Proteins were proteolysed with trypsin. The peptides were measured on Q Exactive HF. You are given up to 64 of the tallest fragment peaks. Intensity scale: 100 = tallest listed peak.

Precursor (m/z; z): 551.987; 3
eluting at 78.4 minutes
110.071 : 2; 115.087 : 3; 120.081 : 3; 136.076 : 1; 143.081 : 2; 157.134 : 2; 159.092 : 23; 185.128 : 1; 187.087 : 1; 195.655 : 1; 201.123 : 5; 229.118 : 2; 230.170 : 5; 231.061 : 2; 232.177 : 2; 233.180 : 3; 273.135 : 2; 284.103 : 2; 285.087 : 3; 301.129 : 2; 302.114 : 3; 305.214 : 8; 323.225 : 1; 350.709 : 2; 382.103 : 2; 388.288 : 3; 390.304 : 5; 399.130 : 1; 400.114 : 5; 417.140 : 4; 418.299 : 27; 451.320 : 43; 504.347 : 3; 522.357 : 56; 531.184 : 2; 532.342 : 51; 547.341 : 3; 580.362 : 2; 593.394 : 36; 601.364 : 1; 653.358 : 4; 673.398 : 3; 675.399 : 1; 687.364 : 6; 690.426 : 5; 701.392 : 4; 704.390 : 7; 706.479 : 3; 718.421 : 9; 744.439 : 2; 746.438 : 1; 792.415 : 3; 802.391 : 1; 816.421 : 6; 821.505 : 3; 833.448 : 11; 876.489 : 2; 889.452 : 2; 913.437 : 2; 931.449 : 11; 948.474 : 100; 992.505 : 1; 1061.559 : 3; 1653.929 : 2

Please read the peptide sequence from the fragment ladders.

The precursor sits at m/z 551.987 with charge 3+, so the neutral mass is 1652.939 Da.

y fragments, read from the C-terminus, starting with one water and one proton (19.018):
y1 451.320: +432.302 = K(+304.21)
y2 522.357: +71.037 = A
y3 593.394: +71.037 = A
y4 706.479: +113.085 = L/I
y5 821.505: +115.026 = D
Difference between MH+ and the last y ion: 832.44 = residues not identified by this step

b ions, from the N-terminus, starting at a proton (1.007):
b1 418.299: +417.292 = L/I with the terminal +304.21
b2 532.342: +114.043 = N
b3 718.421: +186.079 = W
b4 833.448: +115.027 = D
b5 948.474: +115.026 = D
b6 1061.559: +113.085 = L/I
What remains between the final b ion and the whole peptide (MH+, less water)? 574.38 = residues not identified by this step

The match is the peptide [TMTpro]-INWDDLAAK[TMTpro]. Its calculated mass is 1652.938 Da. The steps do not tell L from I, so the letters chosen there are not shown by the ladders.

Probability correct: 0.99
Fragment annotation:
int(AA-CO)	115.087
int(AA)	143.081
int(LA-CO)	157.134
imm W	159.092
int(LA)	185.128
int(DL-CO)	201.123
int(DL)	229.118
int(DD)	231.061
int(NW-CO)	273.135
int(NW)	301.129
int(WD)	302.114
whole tag	305.214
a1	390.304
int(WDD)	417.140
b1	418.299
y1	451.320
a2	504.347
y2	522.357
int(NWDD)	531.184
b2	532.342
y3	593.394
a3	690.426
b3-NH3	701.392
y4	706.479
b3	718.421
b4-NH3	816.421
y5	821.505
b4	833.448
b5-NH3	931.449
b5	948.474
b6	1061.559